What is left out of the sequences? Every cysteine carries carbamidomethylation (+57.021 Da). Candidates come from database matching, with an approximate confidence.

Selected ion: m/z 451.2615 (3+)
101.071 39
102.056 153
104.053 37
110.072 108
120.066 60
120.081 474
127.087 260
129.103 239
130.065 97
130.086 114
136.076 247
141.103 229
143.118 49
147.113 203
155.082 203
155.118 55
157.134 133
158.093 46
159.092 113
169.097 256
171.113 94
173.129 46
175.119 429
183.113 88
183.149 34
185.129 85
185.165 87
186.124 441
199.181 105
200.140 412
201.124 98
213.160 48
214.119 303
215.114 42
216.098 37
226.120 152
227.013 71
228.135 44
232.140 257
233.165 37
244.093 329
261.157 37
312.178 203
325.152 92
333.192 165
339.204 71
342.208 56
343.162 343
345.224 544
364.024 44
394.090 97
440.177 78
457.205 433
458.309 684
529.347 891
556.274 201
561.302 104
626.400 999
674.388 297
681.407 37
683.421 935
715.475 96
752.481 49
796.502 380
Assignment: NVNEVIGPALIGR
Confidence in the match: 98%
Modified residues: none | Elemental formula: C59H102N18O18 | Cleavages seen: 11 of 12 | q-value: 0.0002 | From protein: phosphopyruvate hydratase (Tb10.70.4740, Q38BV6) | Position in protein: 68-80 | Protein's organism: Trypanosoma brucei | Neutral mass: 1350.763 Da | Order not shown by the fragments: N1-V2
Labelled peaks: y6 at 626.400; y7 at 683.421; y5 at 529.347; y4 at 458.309; y3 at 345.224; a2 at 186.124; b4 at 457.205; y1 at 175.119; y8 at 796.502; int VNE at 343.162; int NE at 244.093; b2 at 214.119; int GP-CO at 127.087; y2 at 232.140; int PA at 169.097; int PA-CO at 141.103; int GP at 155.082; b5 at 556.274; imm E at 102.056; int GPA at 226.120; int AL-CO at 157.134; int IG at 171.113; int VNE-H2O at 325.152; int VI-CO at 185.165; int AL at 185.129; b4-NH3 at 440.177; int IGPA at 339.204; y10+++ at 342.208; int IG-CO at 143.118; int VI at 213.160; y1-NH3 at 158.093; y2-NH3 at 215.114; int NE-CO at 216.098

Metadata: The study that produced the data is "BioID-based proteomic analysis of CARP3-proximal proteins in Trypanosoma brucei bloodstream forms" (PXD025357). The sample under study is from Trypanosoma brucei. Proteins were proteolysed with trypsin. MS instrument: Q Exactive. Fragment m/z values are singly charged equivalents where a charge could be assigned, and as recorded otherwise.